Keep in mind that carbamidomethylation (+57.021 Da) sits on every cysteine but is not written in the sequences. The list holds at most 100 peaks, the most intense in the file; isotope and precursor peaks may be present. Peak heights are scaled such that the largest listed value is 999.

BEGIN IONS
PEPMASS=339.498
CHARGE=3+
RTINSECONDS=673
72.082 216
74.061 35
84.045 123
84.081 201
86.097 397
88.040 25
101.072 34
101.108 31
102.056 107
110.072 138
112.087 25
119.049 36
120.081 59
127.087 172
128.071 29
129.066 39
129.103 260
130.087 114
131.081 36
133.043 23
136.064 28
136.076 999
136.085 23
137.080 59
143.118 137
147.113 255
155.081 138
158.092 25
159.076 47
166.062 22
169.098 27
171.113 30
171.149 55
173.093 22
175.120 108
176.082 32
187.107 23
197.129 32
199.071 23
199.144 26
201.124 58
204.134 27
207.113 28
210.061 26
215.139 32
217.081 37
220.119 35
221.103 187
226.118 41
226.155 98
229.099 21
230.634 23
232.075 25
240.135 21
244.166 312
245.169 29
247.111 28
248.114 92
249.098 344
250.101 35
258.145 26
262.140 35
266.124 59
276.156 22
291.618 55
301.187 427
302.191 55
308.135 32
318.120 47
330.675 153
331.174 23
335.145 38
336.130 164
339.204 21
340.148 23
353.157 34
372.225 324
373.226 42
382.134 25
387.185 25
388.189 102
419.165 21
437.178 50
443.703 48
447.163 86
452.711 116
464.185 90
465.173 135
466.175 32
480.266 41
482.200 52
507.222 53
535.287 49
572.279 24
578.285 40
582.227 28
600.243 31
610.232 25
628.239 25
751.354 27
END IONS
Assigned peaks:
* 136.076 = immonium Y
* 301.187 = y3
* 249.098 = b2-NH3
* 372.225 = y4
* 244.166 = y2
* 129.103 = y1-H2O
* 147.113 = y1
* 84.081 = immonium K-NH3
* 127.087 = internal GP-CO
* 336.130 = b3-NH3
* 110.072 = immonium H
* 155.081 = internal GP
* 465.173 = b4-NH3
* 84.045 = immonium E-H2O
* 130.087 = y1-NH3
* 102.056 = immonium E
* 226.155 = y2-H2O
* 248.114 = b2-H2O
* 464.185 = b4-H2O
* 137.080 = immonium Y iso1
* 266.124 = b2
* 302.191 = y3 iso1
* 482.200 = b4
* 535.287 = y5
* 373.226 = y4 iso1
* 226.118 = internal AGP
* 129.066 = internal AG
* 335.145 = b3-H2O
* 217.081 = internal SE
* 74.061 = y1++
* 250.101 = b2-NH3 iso1
* 101.072 = a1
* 353.157 = b3
* 466.175 = b4-NH3 iso1
* 101.108 = immonium K
* 245.169 = y2 iso1
* 628.239 = b5-NH3
* 199.071 = internal SE-H2O
Peptide: QHSEYAGPK
How sure: near certain
Theoretical neutral mass: 1015.4723 Da
Share of listed intensity explained: 62%
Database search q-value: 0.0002
From protein: NADH dehydrogenase [ubiquinone] 1 alpha subcomplex subunit 13 (ndua-13, O44955)
Residues: 148-156
Species: Caenorhabditis elegans
Residues the ladder does not order: Q1-H2

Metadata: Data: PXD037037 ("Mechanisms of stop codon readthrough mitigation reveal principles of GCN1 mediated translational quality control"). The study's record names Caenorhabditis elegans and Homo sapiens. Worm lysates were used for GFP-Trap or UV-crosslinked biotinylated-probe mRNA pull-down. Bound proteins were digested on-bead with the iST kit (trypsin) and measured label-free on a Q Exactive HF. Enzyme used for proteolysis: trypsin. Instrument used: Q Exactive HF. Fragmentation used: HCD.